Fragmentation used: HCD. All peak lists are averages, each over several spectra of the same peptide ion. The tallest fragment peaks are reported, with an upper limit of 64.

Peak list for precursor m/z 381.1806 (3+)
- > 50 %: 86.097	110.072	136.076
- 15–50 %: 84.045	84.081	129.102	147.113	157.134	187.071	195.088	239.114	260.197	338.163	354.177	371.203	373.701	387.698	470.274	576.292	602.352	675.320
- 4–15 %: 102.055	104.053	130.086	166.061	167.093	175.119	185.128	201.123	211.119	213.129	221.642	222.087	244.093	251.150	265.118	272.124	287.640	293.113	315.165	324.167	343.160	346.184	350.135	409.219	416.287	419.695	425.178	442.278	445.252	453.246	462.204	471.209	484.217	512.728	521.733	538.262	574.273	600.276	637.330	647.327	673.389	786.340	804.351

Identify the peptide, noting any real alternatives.
VTHADLHYEG, 0.99

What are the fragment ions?
imm E-H2O = 84.045, imm L/I = 86.097, imm E = 102.055, imm H = 110.072, imm Y = 136.076, y(2)-H2O = 187.071, b(2) = 201.123, y(3)-H2O = 350.135, b(7) 2+ = 387.698, b(4) = 409.219, internal-THAD = 425.178, y(8)-H2O 2+ = 462.204, y(8) 2+ = 471.209, y(9)-H2O 2+ = 512.728, y(9) 2+ = 521.733, y(5)-H2O = 600.276, b(6) = 637.330, y(7)-H2O = 786.340, y(7) = 804.351

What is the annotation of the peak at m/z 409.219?
mz=409.219; ion=b(4); description=the first 4 residues (VTHA), charge 1+

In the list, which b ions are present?
b2, b4, b6 and b7.